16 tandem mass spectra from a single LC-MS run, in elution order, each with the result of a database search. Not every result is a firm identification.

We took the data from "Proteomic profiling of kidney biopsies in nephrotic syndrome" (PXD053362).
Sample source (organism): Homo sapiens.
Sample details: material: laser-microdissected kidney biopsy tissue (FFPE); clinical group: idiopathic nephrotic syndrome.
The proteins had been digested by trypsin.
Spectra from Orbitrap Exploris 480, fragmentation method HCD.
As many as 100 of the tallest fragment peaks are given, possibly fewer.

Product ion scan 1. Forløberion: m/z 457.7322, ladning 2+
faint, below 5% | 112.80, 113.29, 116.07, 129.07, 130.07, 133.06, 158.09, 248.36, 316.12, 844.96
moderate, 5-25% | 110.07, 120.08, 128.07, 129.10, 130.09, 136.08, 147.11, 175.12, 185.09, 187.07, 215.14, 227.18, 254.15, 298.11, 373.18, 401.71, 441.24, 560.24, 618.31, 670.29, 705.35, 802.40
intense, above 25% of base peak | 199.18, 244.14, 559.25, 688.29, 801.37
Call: LLEGEES[-18.0106]R (moderate, 80%) / LLEGEE[-18.0106]SR (very weak, 5%)
Same sequence; the site is what is uncertain.
Ion assignments (top candidate):
mz,ion
175.12,y1
244.14,y2
373.18,y3
559.25,y5
688.29,y6
801.37,y7
227.18,b2
158.09,y1-NH3
670.29,y6-H2O
199.18,a2
187.07,internal EG

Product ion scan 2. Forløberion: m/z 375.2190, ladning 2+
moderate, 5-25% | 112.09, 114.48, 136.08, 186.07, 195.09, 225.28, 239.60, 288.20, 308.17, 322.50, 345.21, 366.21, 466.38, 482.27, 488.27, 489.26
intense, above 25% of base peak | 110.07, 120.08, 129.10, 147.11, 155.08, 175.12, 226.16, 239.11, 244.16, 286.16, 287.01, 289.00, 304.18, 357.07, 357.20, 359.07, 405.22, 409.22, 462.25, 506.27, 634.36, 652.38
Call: PGLHTPK (very strong, 99%)
Calculated monoisotopic mass: 748.4232 Da
Peptide ends: one end was not made by the enzyme
Order not shown by the fragments: none
Ion assignments:
mz,ion
147.11,y1
244.16,y2
345.21,y3
482.27,y4
652.38,y6
155.08,b2
405.22,b4
506.27,b5
129.10,y1-H2O
226.16,y2-H2O
634.36,y6-H2O
366.21,parent-H2O^2
308.17,internal GLH
409.22,internal GLHT
110.07,H immonium

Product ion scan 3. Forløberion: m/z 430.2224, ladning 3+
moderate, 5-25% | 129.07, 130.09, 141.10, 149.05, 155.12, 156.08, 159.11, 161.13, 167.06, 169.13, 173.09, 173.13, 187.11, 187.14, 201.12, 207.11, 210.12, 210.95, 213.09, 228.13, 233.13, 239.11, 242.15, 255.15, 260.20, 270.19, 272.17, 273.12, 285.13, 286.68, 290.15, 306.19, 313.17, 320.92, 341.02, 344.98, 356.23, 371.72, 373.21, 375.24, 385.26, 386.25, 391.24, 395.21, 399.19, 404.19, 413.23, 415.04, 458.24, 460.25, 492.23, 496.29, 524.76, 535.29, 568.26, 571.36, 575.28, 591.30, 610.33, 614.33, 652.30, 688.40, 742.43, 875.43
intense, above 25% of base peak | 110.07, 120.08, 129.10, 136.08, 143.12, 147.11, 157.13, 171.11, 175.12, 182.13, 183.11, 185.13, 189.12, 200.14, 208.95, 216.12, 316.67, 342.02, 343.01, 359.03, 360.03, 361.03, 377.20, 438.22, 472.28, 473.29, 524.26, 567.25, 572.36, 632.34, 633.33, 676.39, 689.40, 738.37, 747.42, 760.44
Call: AGIATHFVDSE[+14.0157]K (strong, 85%)
Calculated monoisotopic mass: 1287.6459 Da
From protein: 3-hydroxyisobutyryl-CoA hydrolase, mitochondrial (HIBCH, Q6NVY1)
Order not shown by the fragments: A1-G2, A4-T5, S10-E11
Ion assignments:
mz,ion
147.11,y1
377.20,y3
492.23,y4
591.30,y5
738.37,y6
875.43,y7
438.22,y7^2
524.26,y9^2
129.07,b2
242.15,b3
129.10,y1-H2O
130.09,y1-NH3
110.07,H immonium
120.08,F immonium

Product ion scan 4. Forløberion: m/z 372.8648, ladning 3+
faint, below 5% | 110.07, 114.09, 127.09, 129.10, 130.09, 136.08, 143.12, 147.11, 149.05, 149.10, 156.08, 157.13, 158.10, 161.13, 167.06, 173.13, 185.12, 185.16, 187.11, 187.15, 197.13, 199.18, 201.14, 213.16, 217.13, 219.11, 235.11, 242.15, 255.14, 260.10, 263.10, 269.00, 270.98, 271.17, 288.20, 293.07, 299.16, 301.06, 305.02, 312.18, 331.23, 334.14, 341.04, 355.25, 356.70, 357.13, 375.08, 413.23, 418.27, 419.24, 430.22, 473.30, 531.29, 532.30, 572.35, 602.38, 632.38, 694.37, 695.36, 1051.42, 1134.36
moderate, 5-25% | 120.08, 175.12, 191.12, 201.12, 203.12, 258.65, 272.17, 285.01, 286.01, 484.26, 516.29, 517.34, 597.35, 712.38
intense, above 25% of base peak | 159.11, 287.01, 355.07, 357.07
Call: SVAFDLATHR (very strong, 99%)
Calculated monoisotopic mass: 1115.5724 Da
From protein: Methylmalonyl-CoA mutase, mitochondrial (MMUT, P22033)
Peptide ends: one end was not made by the enzyme
Order not shown by the fragments: S1-V2
Ion assignments:
mz,ion
175.12,y1
312.18,y2
413.23,y3
484.26,y4
597.35,y5
712.38,y6
356.70,y6^2
430.22,y7^2
187.11,b2
694.37,y6-H2O
159.11,a2
334.14,internal AFD
110.07,H immonium
120.08,F immonium

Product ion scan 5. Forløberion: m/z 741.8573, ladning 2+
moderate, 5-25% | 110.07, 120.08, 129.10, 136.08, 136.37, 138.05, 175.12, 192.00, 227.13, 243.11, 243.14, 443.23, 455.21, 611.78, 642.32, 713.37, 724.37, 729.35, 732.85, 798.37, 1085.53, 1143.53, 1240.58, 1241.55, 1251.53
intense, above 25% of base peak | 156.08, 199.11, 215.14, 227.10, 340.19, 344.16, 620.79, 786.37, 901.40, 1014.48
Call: IEPELDGSAQVTSH (very strong, 99%)
Calculated monoisotopic mass: 1481.6998 Da
From protein: Glucose-6-phosphate isomerase (GPI, P06744)
Peptide ends: one end was not made by the enzyme
Order not shown by the fragments: I1-E2, A9-Q10
Ion assignments:
mz,ion
156.08,y1
243.11,y2
344.16,y3
443.23,y4
642.32,y6
729.35,y7
786.37,y8
901.40,y9
1014.48,y10
1143.53,y11
1240.58,y12
620.79,y12^2
243.14,b2
340.19,b3
611.78,y12-H2O^2
215.14,a2
732.85,parent-H2O^2
199.11,internal EP-CO
227.10,internal EP
455.21,internal PELD
110.07,H immonium

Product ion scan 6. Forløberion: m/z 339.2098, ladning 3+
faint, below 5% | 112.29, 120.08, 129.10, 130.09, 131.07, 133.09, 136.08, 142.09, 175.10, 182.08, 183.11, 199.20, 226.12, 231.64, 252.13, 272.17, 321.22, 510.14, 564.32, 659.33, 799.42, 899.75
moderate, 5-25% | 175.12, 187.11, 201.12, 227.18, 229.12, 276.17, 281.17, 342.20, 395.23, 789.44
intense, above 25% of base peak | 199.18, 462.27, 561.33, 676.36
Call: ILLDVK[+58.0055]TR (moderate, 75%)
Ion assignments:
mz,ion
175.12,y1
276.17,y2
462.27,y3
231.64,y3^2
561.33,y4
281.17,y4^2
676.36,y5
789.44,y6
395.23,y6^2
227.18,b2
272.17,y4-H2O^2
659.33,y5-NH3
199.18,a2
201.12,internal LD-CO
229.12,internal LD
342.20,internal LLD

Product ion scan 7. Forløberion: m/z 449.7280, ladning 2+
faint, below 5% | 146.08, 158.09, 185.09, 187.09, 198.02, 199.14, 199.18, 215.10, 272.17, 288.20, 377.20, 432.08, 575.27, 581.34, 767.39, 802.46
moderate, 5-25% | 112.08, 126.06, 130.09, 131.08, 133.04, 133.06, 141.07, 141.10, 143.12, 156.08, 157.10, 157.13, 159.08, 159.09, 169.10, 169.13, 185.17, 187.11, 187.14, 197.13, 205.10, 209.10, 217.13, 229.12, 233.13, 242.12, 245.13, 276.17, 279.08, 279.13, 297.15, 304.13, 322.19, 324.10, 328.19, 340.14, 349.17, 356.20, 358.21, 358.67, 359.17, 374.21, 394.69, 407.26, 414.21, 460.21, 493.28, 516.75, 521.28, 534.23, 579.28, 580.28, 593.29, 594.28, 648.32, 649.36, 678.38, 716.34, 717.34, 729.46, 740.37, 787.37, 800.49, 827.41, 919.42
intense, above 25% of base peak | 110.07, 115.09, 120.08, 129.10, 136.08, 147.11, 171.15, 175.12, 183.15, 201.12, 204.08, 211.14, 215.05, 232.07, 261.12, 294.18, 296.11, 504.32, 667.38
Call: AC[+57.0215]YPLFK (very strong, 99%)
Calculated monoisotopic mass: 897.4419 Da
From protein: Tubulointerstitial nephritis antigen (TINAG, Q9UJW2)
Peptide ends: one end was not made by the enzyme
Order not shown by the fragments: none
Ion assignments:
mz,ion
147.11,y1
294.18,y2
407.26,y3
504.32,y4
667.38,y5
827.41,y6
414.21,y6^2
232.07,b2
129.10,y1-H2O
130.09,y1-NH3
276.17,y2-H2O
204.08,a2
358.21,internal PLF
374.21,internal YPL
534.23,internal C[+57.0215]YPL
120.08,F immonium
133.04,C(cam) immonium
136.08,Y immonium

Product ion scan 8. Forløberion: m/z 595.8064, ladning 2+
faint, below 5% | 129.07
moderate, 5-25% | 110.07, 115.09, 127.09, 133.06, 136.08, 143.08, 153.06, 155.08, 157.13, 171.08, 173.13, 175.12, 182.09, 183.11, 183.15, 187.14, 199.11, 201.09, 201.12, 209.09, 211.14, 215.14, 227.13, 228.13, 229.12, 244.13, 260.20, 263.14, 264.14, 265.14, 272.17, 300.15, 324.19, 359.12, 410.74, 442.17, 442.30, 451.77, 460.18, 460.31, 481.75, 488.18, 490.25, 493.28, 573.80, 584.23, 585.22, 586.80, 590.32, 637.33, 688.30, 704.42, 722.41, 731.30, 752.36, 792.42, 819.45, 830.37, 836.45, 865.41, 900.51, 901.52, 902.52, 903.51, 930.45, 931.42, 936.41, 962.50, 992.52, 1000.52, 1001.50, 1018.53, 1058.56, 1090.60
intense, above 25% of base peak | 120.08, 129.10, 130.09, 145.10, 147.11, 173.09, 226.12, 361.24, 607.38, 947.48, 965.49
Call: TAAE[-18.0106]NDFVTLK (strong, 85%)
Calculated monoisotopic mass: 1189.5979 Da
From protein: Keratin, type II cytoskeletal 2 epidermal (KRT2, P35908)
Order not shown by the fragments: T1-A2
Ion assignments:
mz,ion
147.11,y1
260.20,y2
361.24,y3
460.31,y4
607.38,y5
722.41,y6
836.45,y7
947.48,y8
1018.53,y9
173.09,b2
244.13,b3
584.23,b6
731.30,b7
830.37,b8
931.42,b9
129.10,y1-H2O
130.09,y1-NH3
442.30,y4-H2O
930.45,y8-NH3
1000.52,y9-H2O
1001.50,y9-NH3
155.08,b2-H2O
226.12,b3-H2O
145.10,a2
586.80,parent-H2O^2
115.09,internal AA-CO
143.08,internal AA
173.13,internal VT-CO
183.11,internal VT-H2O
187.14,internal TL-CO
201.12,internal VT
215.14,internal TL
488.18,internal E[-18.0106]NDF
120.08,F immonium

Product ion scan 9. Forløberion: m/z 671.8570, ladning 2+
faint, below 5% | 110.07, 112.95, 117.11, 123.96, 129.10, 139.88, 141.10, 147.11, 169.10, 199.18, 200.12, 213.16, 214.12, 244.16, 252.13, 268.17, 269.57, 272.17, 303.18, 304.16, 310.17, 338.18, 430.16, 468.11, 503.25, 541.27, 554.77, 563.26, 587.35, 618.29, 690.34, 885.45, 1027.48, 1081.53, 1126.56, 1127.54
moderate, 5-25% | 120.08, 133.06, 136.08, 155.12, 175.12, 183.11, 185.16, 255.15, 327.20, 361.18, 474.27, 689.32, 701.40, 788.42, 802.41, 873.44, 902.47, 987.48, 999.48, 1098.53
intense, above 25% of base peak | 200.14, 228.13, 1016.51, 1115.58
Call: NIVNNSNILGER (very strong, 99%)
Calculated monoisotopic mass: 1341.7001 Da
From protein: Medium-chain acyl-CoA ligase ACSF2, mitochondrial (ACSF2, Q96CM8)
Peptide ends: one end was not made by the enzyme
Order not shown by the fragments: N1-I2
Ion assignments:
mz,ion
175.12,y1
304.16,y2
361.18,y3
474.27,y4
587.35,y5
701.40,y6
788.42,y7
902.47,y8
1016.51,y9
1115.58,y10
228.13,b2
327.20,b3
885.45,y8-NH3
999.48,y9-NH3
200.14,a2
185.16,internal IV-CO
213.16,internal IV
214.12,internal VN

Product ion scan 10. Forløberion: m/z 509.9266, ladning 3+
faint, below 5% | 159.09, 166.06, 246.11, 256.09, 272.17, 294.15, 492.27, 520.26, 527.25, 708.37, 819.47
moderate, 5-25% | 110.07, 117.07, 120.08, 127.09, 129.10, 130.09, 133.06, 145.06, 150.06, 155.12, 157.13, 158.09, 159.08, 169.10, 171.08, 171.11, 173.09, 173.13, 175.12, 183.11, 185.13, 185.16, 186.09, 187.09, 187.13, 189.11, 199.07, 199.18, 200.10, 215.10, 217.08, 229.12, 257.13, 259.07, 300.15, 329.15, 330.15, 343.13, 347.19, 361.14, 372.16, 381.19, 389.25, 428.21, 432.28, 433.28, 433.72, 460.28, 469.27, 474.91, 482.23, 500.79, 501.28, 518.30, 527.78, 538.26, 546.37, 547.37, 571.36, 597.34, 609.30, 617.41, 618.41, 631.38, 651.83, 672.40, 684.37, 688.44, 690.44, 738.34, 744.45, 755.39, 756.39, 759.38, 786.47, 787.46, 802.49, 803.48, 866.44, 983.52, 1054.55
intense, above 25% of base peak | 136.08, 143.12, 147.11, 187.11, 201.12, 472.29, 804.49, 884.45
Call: SGTDIAVEASHLAEK (very strong, 99%)
Calculated monoisotopic mass: 1526.7577 Da
From protein: Flavin-containing monooxygenase 1 (FMO1, Q01740)
Peptide ends: one end was not made by the enzyme
Order not shown by the fragments: S1-G2, A13-E14
Ion assignments:
mz,ion
147.11,y1
347.19,y3
460.28,y4
597.34,y5
684.37,y6
755.39,y7
884.45,y8
983.52,y9
1054.55,y10
527.78,y10^2
145.06,b2
246.11,b3
361.14,b4
129.10,y1-H2O
130.09,y1-NH3
866.44,y8-H2O
433.72,y8-H2O^2
343.13,b4-H2O
527.25,b6-H2O
117.07,a2
300.15,internal DIA
110.07,H immonium

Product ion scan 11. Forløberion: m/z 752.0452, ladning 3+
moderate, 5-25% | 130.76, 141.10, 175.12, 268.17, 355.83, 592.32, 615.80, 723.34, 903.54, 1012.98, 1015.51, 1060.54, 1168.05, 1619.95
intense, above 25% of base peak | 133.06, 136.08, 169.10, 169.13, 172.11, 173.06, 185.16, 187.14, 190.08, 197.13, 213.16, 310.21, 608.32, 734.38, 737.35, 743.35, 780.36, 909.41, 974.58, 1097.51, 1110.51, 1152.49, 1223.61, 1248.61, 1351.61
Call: VLGLVNHAVAQNEEGDAAYQR (strong, 90%)
Calculated monoisotopic mass: 2253.1138 Da
From protein: Enoyl-CoA hydratase domain-containing protein 2, mitochondrial (ECHDC2, Q86YB7)
Peptide ends: one end was not made by the enzyme
Order not shown by the fragments: V1-L2, G3-V9, N12-E13, A17-Q20
Ion assignments:
mz,ion
175.12,y1
608.32,y5
723.34,y6
780.36,y7
909.41,y8
1152.49,y10
1351.61,y12
213.16,b2
903.54,b9
974.58,b10
1012.98,y19-NH3^2
185.16,a2
136.08,Y immonium

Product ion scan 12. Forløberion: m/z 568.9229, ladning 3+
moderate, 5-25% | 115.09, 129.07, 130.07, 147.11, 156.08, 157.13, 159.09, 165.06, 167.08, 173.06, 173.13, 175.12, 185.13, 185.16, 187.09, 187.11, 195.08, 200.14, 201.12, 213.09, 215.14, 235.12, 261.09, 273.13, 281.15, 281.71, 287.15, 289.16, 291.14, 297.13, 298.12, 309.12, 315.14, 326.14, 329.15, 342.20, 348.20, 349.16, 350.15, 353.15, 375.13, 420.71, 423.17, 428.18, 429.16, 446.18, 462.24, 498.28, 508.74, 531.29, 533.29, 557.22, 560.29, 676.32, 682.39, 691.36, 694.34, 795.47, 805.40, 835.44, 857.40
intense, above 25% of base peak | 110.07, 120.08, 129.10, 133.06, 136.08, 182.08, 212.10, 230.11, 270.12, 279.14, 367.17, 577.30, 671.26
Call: QWMENPNNNPIHPN (very strong, 99%)
Calculated monoisotopic mass: 1703.7474 Da
From protein: Aminopeptidase N (ANPEP, P15144)
Peptide ends: one end was not made by the enzyme
Order not shown by the fragments: Q1-W2, E4-N5, P6-N7, P10-I11
Ion assignments:
mz,ion
133.06,y1
230.11,y2
367.17,y3
577.30,y5
289.16,y5^2
691.36,y6
805.40,y7
508.74,y9^2
315.14,b2
446.18,b3
212.10,y2-H2O
213.09,y2-NH3
349.16,y3-H2O
462.24,y4-H2O
560.29,y5-NH3
297.13,b2-H2O
298.12,b2-NH3
428.18,b3-H2O
429.16,b3-NH3
557.22,b4-H2O
671.26,b5-H2O
287.15,a2
326.14,internal NPN
348.20,internal PIH
375.13,internal MEN
110.07,H immonium
159.09,W immonium

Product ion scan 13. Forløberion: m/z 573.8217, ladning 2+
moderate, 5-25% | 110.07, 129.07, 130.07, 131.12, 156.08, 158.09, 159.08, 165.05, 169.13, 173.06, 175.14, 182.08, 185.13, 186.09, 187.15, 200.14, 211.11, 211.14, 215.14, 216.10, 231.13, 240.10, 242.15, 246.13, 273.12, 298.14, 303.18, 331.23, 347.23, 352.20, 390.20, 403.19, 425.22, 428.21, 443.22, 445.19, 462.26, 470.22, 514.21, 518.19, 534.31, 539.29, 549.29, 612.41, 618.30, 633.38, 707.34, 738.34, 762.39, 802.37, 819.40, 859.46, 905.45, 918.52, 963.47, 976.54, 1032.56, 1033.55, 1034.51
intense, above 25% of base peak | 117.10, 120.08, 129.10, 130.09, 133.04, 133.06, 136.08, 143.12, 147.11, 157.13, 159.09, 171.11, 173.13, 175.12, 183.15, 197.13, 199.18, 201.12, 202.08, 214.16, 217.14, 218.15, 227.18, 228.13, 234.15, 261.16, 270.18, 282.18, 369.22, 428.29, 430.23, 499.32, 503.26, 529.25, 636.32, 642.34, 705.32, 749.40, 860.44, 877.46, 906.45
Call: GLVQLSSDLSK (very strong, 99%)
Calculated monoisotopic mass: 1145.6292 Da
From protein: Sialate O-acetylesterase (SIAE, Q9HAT2)
Peptide ends: one end was not made by the enzyme
Order not shown by the fragments: G1-L2
Ion assignments:
mz,ion
147.11,y1
234.15,y2
347.23,y3
462.26,y4
549.29,y5
636.32,y6
749.40,y7
877.46,y8
976.54,y9
171.11,b2
270.18,b3
129.10,y1-H2O
130.09,y1-NH3
618.30,y6-H2O
860.44,y8-NH3
430.23,y8-H2O^2
143.12,a2

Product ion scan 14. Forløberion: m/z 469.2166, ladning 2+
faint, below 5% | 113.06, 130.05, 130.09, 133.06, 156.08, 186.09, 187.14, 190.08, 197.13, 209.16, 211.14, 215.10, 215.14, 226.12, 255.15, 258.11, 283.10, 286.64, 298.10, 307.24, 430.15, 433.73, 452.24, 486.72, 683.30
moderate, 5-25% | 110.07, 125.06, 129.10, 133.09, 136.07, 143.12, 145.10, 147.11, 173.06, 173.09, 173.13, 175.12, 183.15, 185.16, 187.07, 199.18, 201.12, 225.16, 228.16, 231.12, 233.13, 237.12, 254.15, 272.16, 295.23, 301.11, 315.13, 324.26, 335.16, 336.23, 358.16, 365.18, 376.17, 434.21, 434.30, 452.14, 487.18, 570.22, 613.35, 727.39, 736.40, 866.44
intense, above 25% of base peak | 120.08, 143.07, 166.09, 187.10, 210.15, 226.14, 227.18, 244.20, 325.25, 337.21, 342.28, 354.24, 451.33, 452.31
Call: DGQEGITAF (moderate, 80%)
Ion assignments:
mz,ion
166.09,y1
237.12,y2
173.06,b2
301.11,b3
430.15,b4
487.18,b5
283.10,b3-H2O
683.30,b7-H2O
120.08,F immonium

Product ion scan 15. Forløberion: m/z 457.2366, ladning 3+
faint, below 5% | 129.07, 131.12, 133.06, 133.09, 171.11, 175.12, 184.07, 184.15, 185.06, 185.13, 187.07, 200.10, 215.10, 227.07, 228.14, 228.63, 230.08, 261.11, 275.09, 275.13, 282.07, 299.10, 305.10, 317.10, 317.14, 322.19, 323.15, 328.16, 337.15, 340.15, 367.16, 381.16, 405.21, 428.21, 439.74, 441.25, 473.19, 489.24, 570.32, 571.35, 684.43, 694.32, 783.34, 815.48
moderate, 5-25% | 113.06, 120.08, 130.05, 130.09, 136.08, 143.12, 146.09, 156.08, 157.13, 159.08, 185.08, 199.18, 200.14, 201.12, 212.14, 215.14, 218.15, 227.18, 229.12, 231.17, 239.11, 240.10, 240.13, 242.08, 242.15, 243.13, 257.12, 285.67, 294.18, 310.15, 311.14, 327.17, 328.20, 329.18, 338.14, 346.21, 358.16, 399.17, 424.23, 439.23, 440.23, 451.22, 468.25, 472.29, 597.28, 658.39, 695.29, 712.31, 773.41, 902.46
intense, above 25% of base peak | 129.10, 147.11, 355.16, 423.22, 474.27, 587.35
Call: QVTIQSSGTFSSK (very weak, 30%)
Ion assignments:
mz,ion
147.11,y1
468.25,y4
228.14,b2
329.18,b3
570.32,b5
902.46,b9
129.10,y1-H2O
130.09,y1-NH3
451.22,y4-NH3
200.14,a2
120.08,F immonium

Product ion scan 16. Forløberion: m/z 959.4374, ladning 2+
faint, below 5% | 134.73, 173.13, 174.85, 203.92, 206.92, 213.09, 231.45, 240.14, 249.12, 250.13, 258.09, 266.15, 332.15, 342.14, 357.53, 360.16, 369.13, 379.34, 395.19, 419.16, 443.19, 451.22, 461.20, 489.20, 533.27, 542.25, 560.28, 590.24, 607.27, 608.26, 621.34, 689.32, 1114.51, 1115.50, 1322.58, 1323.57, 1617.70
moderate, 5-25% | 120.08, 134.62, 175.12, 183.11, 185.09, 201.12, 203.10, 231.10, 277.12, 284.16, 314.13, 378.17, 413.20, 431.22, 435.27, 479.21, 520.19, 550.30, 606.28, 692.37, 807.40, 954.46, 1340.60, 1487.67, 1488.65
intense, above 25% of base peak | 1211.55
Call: VTTEFEPC[+57.0215]FDAADFIR (very strong, 99%)
Calculated monoisotopic mass: 1916.8615 Da
From protein: Glycine amidinotransferase, mitochondrial (GATM, P50440)
Peptide ends: one end was not made by the enzyme
Order not shown by the fragments: V1-T2, T3-E4, F14-I15
Ion assignments:
mz,ion
175.12,y1
435.27,y3
550.30,y4
621.34,y5
692.37,y6
807.40,y7
954.46,y8
1114.51,y9
1211.55,y10
606.28,y10^2
1340.60,y11
1487.67,y12
201.12,b2
431.22,b4
533.27,y4-NH3
1322.58,y11-H2O
1323.57,y11-NH3
183.11,b2-H2O
284.16,b3-H2O
413.20,b4-H2O
560.28,b5-H2O
689.32,b6-H2O
173.13,a2
185.09,internal TT-H2O
203.10,internal TT
213.09,internal TE-H2O
231.10,internal TE
249.12,internal EF-CO
277.12,internal EF
314.13,internal TTE-H2O
332.15,internal TTE
360.16,internal TEF-H2O
378.17,internal TEF
479.21,internal TTEF
520.19,internal PC[+57.0215]FD
120.08,F immonium